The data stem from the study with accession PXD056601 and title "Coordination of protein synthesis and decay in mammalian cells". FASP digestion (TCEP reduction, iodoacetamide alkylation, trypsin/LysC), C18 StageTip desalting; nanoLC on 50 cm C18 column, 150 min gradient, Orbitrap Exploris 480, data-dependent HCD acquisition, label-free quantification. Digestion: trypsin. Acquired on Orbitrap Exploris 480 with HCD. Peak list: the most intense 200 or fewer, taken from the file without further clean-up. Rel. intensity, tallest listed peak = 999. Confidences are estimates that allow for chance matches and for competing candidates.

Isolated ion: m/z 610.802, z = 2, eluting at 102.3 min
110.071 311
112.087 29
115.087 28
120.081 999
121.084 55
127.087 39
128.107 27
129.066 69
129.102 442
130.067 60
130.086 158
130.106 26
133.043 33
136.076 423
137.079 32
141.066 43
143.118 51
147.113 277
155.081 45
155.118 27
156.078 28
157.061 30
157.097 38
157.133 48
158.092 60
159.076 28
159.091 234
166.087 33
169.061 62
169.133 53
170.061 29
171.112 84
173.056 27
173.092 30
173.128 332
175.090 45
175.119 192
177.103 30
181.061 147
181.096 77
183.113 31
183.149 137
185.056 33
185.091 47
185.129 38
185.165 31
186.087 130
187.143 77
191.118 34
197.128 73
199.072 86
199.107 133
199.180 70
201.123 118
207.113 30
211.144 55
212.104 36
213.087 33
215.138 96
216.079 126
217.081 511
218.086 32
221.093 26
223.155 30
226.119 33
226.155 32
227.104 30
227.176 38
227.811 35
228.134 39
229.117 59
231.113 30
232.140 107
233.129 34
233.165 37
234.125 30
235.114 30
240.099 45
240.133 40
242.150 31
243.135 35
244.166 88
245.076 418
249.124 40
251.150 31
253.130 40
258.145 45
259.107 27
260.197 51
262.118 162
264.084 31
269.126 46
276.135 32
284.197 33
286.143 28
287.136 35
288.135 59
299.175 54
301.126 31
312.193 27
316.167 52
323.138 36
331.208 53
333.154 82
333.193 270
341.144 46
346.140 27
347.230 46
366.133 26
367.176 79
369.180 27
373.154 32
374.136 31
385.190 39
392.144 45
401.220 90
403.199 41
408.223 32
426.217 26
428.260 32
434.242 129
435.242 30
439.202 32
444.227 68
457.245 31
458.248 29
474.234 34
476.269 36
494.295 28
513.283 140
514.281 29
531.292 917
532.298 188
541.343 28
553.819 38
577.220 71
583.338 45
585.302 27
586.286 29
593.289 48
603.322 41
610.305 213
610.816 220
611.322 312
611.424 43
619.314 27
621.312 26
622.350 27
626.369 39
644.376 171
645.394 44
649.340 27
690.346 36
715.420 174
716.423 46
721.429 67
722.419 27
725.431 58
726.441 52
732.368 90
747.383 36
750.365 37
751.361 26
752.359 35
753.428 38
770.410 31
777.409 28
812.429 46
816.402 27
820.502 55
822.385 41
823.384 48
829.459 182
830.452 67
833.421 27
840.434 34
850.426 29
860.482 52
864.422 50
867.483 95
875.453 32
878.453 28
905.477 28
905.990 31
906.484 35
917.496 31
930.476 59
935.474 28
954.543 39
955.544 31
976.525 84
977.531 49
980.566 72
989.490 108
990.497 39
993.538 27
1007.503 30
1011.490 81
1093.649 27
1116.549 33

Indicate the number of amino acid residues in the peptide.
Number of residues: 10.

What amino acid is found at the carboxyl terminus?
The residue is lysine (K).

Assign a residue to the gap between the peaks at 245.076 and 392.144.
The peaks are 147.068 apart, matching phenylalanine (F) with residue mass 147.068.

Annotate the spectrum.
F immonium at 120.081, F immonium M+1 at 121.084, y1-H2O at 129.102, y1-NH3 at 130.086, y1-H2O M+1 at 130.106, y1 at 147.113, int(AL-CO) at 157.133, int(NA-CO) at 158.092, W immonium at 159.091, int(PT-CO) at 171.112, int(PT-H2O) at 181.096, int(LP-CO) at 183.149, int(AL) at 185.129, int(NA) at 186.087, int(PT) at 199.107, int(LP) at 211.144, a2 at 217.081, a2 M+1 at 218.086, int(FN-CO) at 234.125, b2 at 245.076, int(FN) at 262.118, int(TW) at 288.135, int(LPT) at 312.193, y2-NH3 at 316.167, int(FNA) at 333.154, y2 at 333.193, int(PTW-H2O) at 367.176, b3-H2O at 374.136, int(PTW) at 385.190, b3 at 392.144, y3 at 434.242, y3 M+1 at 435.242, y4-H2O at 513.283, y4 at 531.292, y4 M+1 at 532.298, b5 at 577.220, y5-H2O at 626.369, y5 at 644.376, y6 at 715.420, y6 M+1 at 716.423, y7-NH3 at 812.429, y7 at 829.459, y8 at 976.525, y8 M+1 at 977.531

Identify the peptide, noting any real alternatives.
DEFNALPTWK (prob. 99%)
Looks chimeric with: C[Carbamidomethyl]MPTFQFYK (2+, m/z 611.28): y3 at 457.245, y4 at 585.302, y5 at 732.368, y6 at 833.421, y7 at 930.476